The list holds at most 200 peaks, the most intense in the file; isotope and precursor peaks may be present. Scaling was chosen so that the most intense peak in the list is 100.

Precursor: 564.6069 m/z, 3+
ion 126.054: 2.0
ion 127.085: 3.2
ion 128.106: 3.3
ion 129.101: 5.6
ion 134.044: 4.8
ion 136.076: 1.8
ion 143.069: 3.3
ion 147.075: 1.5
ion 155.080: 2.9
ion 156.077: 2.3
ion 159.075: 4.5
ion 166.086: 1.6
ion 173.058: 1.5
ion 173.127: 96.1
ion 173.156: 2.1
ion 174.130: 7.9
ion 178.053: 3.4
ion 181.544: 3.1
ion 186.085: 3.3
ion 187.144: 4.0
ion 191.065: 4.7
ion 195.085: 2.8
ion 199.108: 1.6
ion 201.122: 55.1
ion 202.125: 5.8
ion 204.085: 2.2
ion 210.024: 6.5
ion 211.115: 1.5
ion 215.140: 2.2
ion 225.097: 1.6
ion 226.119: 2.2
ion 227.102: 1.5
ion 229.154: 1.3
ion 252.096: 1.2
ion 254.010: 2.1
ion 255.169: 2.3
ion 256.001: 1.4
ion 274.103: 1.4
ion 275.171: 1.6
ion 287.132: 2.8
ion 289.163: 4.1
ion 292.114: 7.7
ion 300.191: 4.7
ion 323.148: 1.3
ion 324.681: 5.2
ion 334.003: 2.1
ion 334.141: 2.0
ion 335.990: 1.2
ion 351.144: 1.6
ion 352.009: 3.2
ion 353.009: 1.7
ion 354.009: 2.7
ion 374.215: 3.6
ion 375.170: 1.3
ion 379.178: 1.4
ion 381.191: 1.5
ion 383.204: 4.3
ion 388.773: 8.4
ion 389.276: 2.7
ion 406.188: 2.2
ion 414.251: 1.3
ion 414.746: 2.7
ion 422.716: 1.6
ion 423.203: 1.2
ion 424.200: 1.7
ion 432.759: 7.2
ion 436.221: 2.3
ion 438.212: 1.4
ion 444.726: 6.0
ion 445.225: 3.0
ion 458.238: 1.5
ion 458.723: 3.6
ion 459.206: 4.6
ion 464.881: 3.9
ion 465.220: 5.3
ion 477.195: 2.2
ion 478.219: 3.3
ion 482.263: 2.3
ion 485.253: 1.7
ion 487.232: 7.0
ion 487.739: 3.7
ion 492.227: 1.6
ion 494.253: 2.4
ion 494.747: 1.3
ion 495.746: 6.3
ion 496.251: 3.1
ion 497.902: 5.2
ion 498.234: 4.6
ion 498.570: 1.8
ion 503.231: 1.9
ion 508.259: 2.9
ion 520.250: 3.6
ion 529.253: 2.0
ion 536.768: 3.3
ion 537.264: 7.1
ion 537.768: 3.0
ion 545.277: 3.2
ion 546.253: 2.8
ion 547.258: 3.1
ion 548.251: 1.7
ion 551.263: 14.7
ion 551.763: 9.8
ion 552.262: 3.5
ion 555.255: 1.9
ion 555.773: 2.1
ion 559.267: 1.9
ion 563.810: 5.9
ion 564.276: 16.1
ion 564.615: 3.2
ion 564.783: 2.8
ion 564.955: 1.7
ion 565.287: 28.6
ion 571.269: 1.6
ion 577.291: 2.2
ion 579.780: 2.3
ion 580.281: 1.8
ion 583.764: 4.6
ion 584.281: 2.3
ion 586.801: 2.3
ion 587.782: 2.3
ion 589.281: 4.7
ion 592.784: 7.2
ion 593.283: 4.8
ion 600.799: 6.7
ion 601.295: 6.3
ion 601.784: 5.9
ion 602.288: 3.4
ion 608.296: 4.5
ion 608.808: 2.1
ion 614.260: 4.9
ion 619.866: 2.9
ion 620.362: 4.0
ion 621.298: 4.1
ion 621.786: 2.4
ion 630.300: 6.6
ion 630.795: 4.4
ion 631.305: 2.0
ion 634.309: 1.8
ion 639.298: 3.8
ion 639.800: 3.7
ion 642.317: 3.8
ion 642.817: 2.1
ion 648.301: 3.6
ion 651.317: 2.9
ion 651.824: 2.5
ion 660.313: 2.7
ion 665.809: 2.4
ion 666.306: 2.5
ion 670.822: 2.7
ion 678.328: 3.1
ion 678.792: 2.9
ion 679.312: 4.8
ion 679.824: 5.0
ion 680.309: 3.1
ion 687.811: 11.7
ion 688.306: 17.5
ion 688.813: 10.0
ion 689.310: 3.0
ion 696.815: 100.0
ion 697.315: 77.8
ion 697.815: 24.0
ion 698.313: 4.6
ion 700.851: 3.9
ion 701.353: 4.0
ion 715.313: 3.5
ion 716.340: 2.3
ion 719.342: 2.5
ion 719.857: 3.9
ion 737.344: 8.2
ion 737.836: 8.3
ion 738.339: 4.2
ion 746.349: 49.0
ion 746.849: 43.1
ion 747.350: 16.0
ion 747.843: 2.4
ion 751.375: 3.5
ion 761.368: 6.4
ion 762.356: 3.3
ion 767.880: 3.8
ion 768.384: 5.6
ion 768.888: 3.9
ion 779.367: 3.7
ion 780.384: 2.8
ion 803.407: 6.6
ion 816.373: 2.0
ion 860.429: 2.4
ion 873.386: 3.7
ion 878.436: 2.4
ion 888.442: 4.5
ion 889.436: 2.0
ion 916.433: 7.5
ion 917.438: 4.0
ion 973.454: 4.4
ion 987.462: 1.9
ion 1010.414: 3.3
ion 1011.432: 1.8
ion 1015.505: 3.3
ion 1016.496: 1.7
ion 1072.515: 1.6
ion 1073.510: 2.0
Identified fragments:
134.044,y1 +D
191.065,y2 +G
292.114,y3 +T
477.195,y5 +GQ
614.260,y6 +H
715.313,y7 +T
873.386,y9 +GT
1010.414,y10 +H
583.764,y11(2+) +R
648.301,y12(2+) +E
696.815,y13(2+) +P
464.881,y13(3+)
746.349,y14(2+) +V
497.902,y14(3+)
201.122,b2 +SI
300.191,b3 +V
700.851,b13(2+)
751.375,b14(2+) +T
173.058,y2-18
274.103,y3-18
687.811,y13-18(2+)
688.306,y13-17(2+)
737.344,y14-18(2+)
737.836,y14-17(2+)
173.127,a2
159.075,GT internal
186.085,GQ internal
199.108,PE-28 internal
227.102,PE internal
287.132,GQT internal
383.204,PER internal
678.328,PERHGT internal
174.130,a2 M+1
202.125,b2 M+1
465.220,y13(3+) M+1
498.234,y14(3+) M+1
498.570,y14(3+) M+2
688.813,y13-17(2+) M+1
689.310,y13-17(2+) M+2
697.315,y13(2+) M+1
697.815,y13(2+) M+2
698.313,y13(2+) M+3
701.353,b13(2+) M+1
738.339,y14-17(2+) M+1
746.849,y14(2+) M+1
747.350,y14(2+) M+2
Candidate: SIVPERHGTTHGQTGD (confidence 99%)
Modified residues: none
Formula: C69H110N24O26
Mass error: -2.0 ppm
Share of listed intensity explained: 55%
Backbone bonds with an ion: 12 of 15
Protein match: Filaggrin-2 (FLG2, Q5D862)
Location: 1686-1701

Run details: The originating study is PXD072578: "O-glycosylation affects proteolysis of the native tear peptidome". The sample was taken from Homo sapiens. Experimental condition: material: tear fluid; extract: endogenous peptides (10 kDa filtrate). Digestion enzyme: none used. Acquisition: HCD on Orbitrap Eclipse.